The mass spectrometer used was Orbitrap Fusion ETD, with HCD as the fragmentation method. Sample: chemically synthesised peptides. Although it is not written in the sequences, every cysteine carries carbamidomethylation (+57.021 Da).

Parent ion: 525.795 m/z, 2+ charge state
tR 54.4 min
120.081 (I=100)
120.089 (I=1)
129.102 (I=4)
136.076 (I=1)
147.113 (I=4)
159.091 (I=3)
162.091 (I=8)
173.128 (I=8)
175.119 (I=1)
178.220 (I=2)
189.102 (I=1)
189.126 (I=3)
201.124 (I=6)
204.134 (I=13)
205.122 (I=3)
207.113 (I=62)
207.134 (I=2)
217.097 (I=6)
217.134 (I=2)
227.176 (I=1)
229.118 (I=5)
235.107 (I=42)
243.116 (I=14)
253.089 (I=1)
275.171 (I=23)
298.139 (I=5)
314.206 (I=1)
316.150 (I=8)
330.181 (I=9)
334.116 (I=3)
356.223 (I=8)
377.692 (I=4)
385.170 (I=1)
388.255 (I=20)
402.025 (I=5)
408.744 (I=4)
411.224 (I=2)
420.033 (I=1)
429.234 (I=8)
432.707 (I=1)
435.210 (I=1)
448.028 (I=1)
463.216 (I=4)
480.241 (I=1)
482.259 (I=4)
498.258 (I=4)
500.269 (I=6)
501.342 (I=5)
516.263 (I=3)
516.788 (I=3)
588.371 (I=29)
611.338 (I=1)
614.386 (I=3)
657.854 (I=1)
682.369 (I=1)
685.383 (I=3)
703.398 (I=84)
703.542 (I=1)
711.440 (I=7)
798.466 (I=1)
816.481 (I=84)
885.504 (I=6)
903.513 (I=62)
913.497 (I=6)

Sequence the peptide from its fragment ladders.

With m/z 525.795 and charge 2+, the precursor has a neutral mass of 1049.575 Da.

y ladder (C-terminus first), start = water + proton (19.018):
y1 147.113: +128.095 = K
y2 204.134: +57.021 = G
y3 275.171: +71.037 = A
y4 388.255: +113.084 = L/I
y5 501.342: +113.087 = L/I
y6 588.371: +87.029 = S
y7 703.398: +115.027 = D
y8 816.481: +113.083 = L/I
y9 903.513: +87.032 = S
From: last y ion; to: whole peptide (MH+); difference: 147.07 = F

Start at 1.007 (a proton) and follow the b series from the N-terminus:
b2 235.107: +234.100 = tentatively A + Y, or F + S, or H + P, order unknown
b4 463.216: +228.109 = tentatively D + L/I, or E + V, or M + P, order unknown

Peptide: FSIDSILAGK | calculated mass: 1049.576 Da. Note that the steps do not separate L from I.

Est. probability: 0.99
Labelled peaks:
  120.081 imm(F)
  129.102 y1-H2O+
  147.113 y1+
  173.128 internal-SI-CO
  201.124 internal-SI
  204.134 y2+
  207.113 a2+
  217.097 b2-H2O+
  227.176 internal-IL
  229.118 internal-ID
  235.107 b2+
  275.171 y3+
  298.139 internal-SID-H2O
  314.206 internal-SIL
  316.150 internal-SID
  330.181 b3-H2O+
  388.255 y4+
  408.744 y8++
  429.234 internal-IDSI
  463.216 b4+
  501.342 y5+
  516.788 precursor-H2O++
  588.371 y6+
  685.383 y7-H2O+
  703.398 y7+
  798.466 y8-H2O+
  816.481 y8+
  885.504 y9-H2O+
  903.513 y9+